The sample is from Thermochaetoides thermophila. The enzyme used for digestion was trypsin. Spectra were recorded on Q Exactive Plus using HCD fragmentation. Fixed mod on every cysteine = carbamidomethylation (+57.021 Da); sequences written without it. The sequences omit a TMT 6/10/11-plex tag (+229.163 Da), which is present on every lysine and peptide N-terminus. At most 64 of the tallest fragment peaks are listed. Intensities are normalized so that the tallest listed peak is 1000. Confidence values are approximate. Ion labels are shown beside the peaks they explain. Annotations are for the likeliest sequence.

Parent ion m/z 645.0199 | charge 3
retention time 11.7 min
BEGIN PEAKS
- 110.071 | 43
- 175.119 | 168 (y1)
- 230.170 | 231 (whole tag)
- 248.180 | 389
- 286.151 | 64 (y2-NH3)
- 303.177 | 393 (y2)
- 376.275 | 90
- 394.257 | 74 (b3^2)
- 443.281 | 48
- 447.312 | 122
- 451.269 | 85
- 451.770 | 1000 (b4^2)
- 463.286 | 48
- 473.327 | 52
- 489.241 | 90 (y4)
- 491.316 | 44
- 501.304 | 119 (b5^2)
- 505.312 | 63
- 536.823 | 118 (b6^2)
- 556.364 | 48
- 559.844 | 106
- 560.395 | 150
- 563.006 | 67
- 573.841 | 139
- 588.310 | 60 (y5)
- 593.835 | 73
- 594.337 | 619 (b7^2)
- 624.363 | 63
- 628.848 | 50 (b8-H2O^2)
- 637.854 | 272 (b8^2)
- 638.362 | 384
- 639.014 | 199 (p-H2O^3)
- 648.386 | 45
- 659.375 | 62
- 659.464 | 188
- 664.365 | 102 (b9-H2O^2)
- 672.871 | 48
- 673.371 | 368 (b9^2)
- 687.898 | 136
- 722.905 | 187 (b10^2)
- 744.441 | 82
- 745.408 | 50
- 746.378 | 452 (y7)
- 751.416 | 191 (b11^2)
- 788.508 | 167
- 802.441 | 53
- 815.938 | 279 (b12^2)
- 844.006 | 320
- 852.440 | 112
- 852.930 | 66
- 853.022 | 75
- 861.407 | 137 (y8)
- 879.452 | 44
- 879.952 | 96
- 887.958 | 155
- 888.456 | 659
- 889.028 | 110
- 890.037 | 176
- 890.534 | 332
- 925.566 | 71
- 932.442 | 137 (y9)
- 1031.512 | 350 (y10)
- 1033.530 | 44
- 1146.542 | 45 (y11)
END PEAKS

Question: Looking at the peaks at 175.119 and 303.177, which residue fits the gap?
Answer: Subtraction gives 128.058, which matches the residue mass of glutamine (Q) (128.059).

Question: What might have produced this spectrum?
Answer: AKEDVADSAVGEQR, 90%

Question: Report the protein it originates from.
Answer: Ubiquitin thiolesterase-like protein (CTHT_0065550, G0SG97, Chaetomium thermophilum), residues 486 to 499.

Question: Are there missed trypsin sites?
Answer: 1 in total, after K2.

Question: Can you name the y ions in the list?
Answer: y1, y2, y4, y5, y7, y8, y9, y10 and y11.